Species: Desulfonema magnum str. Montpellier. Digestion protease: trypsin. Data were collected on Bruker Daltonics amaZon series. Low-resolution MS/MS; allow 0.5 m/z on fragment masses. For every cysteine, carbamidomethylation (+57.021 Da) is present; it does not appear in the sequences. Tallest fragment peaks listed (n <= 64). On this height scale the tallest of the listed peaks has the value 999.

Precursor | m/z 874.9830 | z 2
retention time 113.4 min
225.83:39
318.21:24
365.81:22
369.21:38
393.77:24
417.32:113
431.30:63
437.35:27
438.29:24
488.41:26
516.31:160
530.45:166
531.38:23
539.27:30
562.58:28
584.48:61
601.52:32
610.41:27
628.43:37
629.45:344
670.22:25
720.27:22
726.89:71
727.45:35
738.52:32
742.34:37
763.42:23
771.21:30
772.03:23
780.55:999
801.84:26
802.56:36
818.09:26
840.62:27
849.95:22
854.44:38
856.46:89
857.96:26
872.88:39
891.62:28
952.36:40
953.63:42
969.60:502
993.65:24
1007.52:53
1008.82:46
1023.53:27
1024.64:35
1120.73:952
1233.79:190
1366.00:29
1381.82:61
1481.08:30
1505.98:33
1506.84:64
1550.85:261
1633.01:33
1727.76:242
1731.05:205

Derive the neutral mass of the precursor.
Neutral mass = 2 × (m/z − 1.00728) = 1747.951 Da.

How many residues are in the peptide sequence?
Number of residues: 15.

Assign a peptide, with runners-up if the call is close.
1) VVVAFIPNEPPRWPK (99%)

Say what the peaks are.
780.55  y6
1120.73  y9
969.60  b9
629.45  b6
1550.85  y13
1233.79  y10
516.31  b5
369.21  b4
1633.01  y14-NH3
1505.98  b13
601.52  a6
891.62  y7-H2O
1023.53  y8
840.62  b8
488.41  a5
763.42  y6-NH3

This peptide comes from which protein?
Sulfite reductase, dissimilatory-type, subunit beta (dsrB, A0A975GSN7), residues 302 to 316.

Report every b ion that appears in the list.
b4, b5, b6, b8, b9 and b13.

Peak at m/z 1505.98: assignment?
The signal at m/z 1505.98 is annotated b13: the first 13 residues (VVVAFIPNEPPRW), charge 1+.

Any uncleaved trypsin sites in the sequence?
Yes, 1; the enzyme did not cut after R12.